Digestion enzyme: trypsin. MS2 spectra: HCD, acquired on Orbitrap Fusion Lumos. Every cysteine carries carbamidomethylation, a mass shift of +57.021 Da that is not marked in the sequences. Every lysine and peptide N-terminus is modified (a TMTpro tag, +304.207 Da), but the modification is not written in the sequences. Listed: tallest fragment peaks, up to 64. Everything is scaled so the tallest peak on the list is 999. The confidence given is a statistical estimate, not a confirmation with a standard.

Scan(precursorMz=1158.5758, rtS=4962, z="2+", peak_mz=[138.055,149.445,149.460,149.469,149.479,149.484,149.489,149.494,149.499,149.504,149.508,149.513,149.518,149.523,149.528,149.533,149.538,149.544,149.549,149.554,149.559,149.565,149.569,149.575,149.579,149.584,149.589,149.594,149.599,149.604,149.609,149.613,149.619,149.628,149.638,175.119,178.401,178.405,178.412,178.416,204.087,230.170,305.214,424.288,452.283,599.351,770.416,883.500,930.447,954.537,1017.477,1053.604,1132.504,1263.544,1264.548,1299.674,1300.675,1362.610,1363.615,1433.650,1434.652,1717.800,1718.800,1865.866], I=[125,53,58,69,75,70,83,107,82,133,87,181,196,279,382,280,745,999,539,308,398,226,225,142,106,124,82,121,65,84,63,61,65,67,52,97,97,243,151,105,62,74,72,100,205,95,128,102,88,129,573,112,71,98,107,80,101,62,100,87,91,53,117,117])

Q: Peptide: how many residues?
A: It contains 17 residues.

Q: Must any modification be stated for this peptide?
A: No modification to report.

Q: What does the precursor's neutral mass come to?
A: 2315.137 Da. Working: subtract the proton mass 1.00728 from the m/z, then multiply by 2.

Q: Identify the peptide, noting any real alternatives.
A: FFGNLAVMDSPQQICER
P(correct): 99%

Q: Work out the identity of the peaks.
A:
y1	175.119
whole tag	305.214
a1	424.288
b1	452.283
b2	599.351
b4	770.416
b5	883.500
y7	930.447
b6	954.537
y8	1017.477
b7	1053.604
y9	1132.504
y10	1263.544
y10 13C	1264.548
b9	1299.674
b9 13C	1300.675
y11	1362.610
y11 13C	1363.615
y12	1433.650
y12 13C	1434.652
y15	1717.800

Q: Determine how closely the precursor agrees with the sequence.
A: The calculated m/z comes out at 1158.5754, for an error of +0.3 ppm.

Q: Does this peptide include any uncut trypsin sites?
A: None were missed.

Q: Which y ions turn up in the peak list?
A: y1, y7, y8, y9, y10, y11, y12 and y15.

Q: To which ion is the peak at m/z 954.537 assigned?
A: mz=954.537; ion=b6; description=the first 6 residues (FFGNLA), charge 1+